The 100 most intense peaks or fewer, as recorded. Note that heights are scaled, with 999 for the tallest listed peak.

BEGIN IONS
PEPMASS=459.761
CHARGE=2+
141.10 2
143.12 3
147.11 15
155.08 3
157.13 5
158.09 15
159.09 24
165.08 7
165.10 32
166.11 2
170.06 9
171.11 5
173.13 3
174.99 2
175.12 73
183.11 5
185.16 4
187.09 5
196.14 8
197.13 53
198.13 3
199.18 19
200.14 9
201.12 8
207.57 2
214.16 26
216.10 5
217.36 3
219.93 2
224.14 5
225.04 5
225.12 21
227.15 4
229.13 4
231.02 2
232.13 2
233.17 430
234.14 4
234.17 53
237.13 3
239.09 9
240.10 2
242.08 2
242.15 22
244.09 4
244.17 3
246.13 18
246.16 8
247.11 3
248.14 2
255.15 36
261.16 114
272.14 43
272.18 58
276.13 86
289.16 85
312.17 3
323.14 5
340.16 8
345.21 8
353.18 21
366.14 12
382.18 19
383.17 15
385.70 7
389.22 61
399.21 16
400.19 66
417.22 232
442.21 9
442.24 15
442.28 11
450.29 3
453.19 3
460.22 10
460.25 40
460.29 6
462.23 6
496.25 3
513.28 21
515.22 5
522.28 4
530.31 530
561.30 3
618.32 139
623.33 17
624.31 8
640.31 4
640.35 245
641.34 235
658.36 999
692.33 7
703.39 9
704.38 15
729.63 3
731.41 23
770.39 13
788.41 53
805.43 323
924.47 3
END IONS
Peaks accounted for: 158.09 -> y1-17, 175.12 -> y1, 214.16 -> int. QI-28, 233.17 -> a2, 234.17 -> a2+i, 242.15 -> int. QI, 248.14 -> int. FQ-28, 261.16 -> b2, 272.14 -> y2-17, 276.13 -> int. FQ, 289.16 -> y2, 389.22 -> b3, 399.21 -> y3-18, 400.19 -> y3-17, 417.22 -> y3, 513.28 -> y4-17, 530.31 -> y4, 641.34 -> y5-17, 658.36 -> y5, 788.41 -> y6-17, 805.43 -> y6
Putative peptide: LFQIQNR, 99%
Modified residues: none | Matched intensity: 76% | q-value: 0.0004 | Species: Mus musculus | Residues the ladder does not order: none

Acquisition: Sample organism: Mus musculus. Conditions of this sample: material: RNA pull-down eluate from differentiated neuronal cell lysate; extract: desthiobiotinylated RNA affinity purification. Cleaved with trypsin. Tandem mass spectra were obtained on Q Exactive HF. The software merged each recognised isotope cluster into one peak at charge 1.